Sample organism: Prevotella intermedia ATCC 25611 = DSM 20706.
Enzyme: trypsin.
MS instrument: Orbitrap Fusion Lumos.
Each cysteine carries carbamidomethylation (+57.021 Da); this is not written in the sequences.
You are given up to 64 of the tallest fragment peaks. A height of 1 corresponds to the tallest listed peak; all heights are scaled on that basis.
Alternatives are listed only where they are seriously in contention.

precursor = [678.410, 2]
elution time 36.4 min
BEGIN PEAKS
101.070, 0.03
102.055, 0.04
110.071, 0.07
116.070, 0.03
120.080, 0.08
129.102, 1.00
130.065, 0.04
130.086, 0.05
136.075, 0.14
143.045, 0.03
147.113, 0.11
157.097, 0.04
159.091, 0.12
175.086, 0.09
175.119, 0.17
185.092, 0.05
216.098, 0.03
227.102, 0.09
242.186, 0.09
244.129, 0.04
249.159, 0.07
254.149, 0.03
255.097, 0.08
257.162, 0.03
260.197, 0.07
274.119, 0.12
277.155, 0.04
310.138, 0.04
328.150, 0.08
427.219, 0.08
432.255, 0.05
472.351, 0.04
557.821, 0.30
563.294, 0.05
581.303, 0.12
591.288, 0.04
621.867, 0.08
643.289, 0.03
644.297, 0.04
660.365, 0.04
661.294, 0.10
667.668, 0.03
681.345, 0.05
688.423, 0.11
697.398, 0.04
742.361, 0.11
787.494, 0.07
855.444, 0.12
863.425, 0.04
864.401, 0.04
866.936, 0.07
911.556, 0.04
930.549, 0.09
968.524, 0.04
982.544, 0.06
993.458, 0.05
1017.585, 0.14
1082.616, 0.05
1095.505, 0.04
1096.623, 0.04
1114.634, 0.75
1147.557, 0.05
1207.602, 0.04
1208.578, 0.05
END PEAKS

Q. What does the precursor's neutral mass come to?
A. A neutral mass of 1354.805 Da follows from (m/z − 1.00728) × 2.

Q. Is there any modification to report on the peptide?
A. Yes. To report: methylation on E5.

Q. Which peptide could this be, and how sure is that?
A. IKPSE[Methyl]VSEVLLK
Confidence: 90%
Alternative assignments: none found

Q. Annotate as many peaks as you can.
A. 102.055 immonium E, 129.102 y1-H2O, 130.086 y1-NH3, 147.113 y1, 242.186 b2, 260.197 y2, 310.138 int. PSE[Methyl]-H2O, 328.150 int. PSE[Methyl], 427.219 int. PSE[Methyl]V, 472.351 y4, 557.821 y10(2+), 621.867 y11(2+), 643.289 int. PSE[Methyl]VSE, 688.423 y6, 787.494 y7, 930.549 y8, 1017.585 y9, 1096.623 b10, 1114.634 y10

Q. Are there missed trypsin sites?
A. No missed cleavages.

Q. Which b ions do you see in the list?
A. b2 and b10.